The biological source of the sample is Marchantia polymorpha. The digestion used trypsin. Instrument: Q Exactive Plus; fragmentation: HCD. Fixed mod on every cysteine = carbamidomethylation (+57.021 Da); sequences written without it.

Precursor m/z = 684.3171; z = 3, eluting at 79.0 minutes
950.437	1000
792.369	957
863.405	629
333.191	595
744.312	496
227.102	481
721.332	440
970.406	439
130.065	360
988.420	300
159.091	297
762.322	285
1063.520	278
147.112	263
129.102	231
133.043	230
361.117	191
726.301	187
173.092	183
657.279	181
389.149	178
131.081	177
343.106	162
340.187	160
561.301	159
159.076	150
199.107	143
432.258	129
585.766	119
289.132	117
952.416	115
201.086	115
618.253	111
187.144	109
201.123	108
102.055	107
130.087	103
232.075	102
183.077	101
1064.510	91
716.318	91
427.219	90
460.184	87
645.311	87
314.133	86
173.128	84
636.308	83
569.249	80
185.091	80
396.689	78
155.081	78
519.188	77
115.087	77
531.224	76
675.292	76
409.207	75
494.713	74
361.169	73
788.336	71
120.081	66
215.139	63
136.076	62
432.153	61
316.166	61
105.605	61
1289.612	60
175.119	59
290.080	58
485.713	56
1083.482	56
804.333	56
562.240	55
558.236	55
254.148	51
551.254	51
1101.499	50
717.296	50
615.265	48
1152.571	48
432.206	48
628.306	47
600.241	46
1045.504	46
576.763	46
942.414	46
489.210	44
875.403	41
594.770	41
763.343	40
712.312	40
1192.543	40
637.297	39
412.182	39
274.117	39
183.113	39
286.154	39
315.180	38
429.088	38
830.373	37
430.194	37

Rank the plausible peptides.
{"EACKWSPELSAACEVWK": "99%"}

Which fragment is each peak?
y_1+ at 147.112 | y_2+ at 333.191 | y_3+ at 432.258 | y_4+ at 561.301 | y_5+ at 721.332 | y_5++ at 361.169 | y_6+ at 792.369 | y_6++ at 396.689 | y_7+ at 863.405 | y_7++ at 432.206 | y_8+ at 950.437 | y_9+ at 1063.520 | y_11+ at 1289.612 | y_11++ at 645.311 | b_2+ at 201.086 | b_3+ at 361.117 | b_4+ at 489.210 | b_5+ at 675.292 | b_6+ at 762.322 | b_7++ at 430.194 | b_8+ at 988.420 | b_8++ at 494.713 | b_9+ at 1101.499 | b_9++ at 551.254 | b_10++ at 594.770 | y_1-H2O+ at 129.102 | y_1-NH3+ at 130.087 | y_2-H2O+ at 315.180 | y_2-NH3+ at 316.166 | y_9-H2O+ at 1045.504 | y_11-H2O++ at 636.308 | b_2-H2O+ at 183.077 | b_3-H2O+ at 343.106 | b_5-H2O+ at 657.279 | b_6-H2O+ at 744.312 | b_8-H2O+ at 970.406 | b_9-H2O+ at 1083.482 | b_10-H2O++ at 585.766 | a_1+ at 102.055 | a_2+ at 173.092 | internal-SA-CO at 131.081 | internal-SA at 159.076 | internal-LS-CO at 173.128 | internal-LS-H2O at 183.113 | internal-SP at 185.091 | internal-PE-CO at 199.107 | internal-LS at 201.123 | internal-PE at 227.102 | internal-AC at 232.075 | internal-WS at 274.117 | internal-VW at 286.154 | internal-CK at 289.132 | internal-CE at 290.080 | internal-SPE at 314.133 | internal-PEL at 340.187 | internal-CEV at 389.149 | internal-SPEL at 427.219 | internal-AACE at 432.153 | internal-ACEV at 460.184 | internal-CKWS at 562.240 | imm C(cam) at 133.043 | imm W at 159.091

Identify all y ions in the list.
y1, y2, y3, y4, y5, y6, y7, y8, y9 and y11.

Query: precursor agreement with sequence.
Against the calculated m/z of 684.3169, the error is +0.3 ppm.

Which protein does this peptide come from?
Ribulose bisphosphate carboxylase large chain (rbcL, X2KVH6), residues 447 to 463; number of other genes with the same peptide: 1.